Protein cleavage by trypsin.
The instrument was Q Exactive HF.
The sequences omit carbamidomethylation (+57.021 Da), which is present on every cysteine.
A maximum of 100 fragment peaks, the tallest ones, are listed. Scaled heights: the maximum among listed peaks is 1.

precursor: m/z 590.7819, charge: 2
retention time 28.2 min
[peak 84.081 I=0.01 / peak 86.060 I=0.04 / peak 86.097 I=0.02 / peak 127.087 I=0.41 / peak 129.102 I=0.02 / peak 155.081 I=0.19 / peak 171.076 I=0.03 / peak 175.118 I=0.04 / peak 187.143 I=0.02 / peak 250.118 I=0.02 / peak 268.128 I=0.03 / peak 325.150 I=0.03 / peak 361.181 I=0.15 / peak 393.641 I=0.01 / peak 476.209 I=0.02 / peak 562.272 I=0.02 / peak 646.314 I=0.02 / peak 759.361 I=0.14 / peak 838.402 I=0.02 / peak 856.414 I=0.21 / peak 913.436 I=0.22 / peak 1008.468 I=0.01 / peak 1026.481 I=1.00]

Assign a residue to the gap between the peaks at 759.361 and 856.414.
Observed 97.053, residue mass 97.053, matched to proline (P).

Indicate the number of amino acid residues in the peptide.
Peptide length = 12 residues.

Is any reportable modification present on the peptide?
Yes, specifically oxidation on P3 and oxidation on P6.

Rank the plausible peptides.
1. GPP(ox)GPP(ox)GIDGER - 0.90

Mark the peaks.
- 86.097: Imm-L/I
- 127.087: a(2)
- 155.081: b(2)
- 171.076: internal-P(ox)G
- 175.118: y(1)
- 250.118: b(3)-H2O
- 268.128: b(3)
- 325.150: b(4)
- 361.181: y(3)
- 476.209: y(4)
- 562.272: y(11)(2+)
- 646.314: y(6)
- 759.361: y(7)
- 838.402: y(8)-H2O
- 856.414: y(8)
- 913.436: y(9)
- 1008.468: y(10)-H2O
- 1026.481: y(10)

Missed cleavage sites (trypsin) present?
Zero missed sites.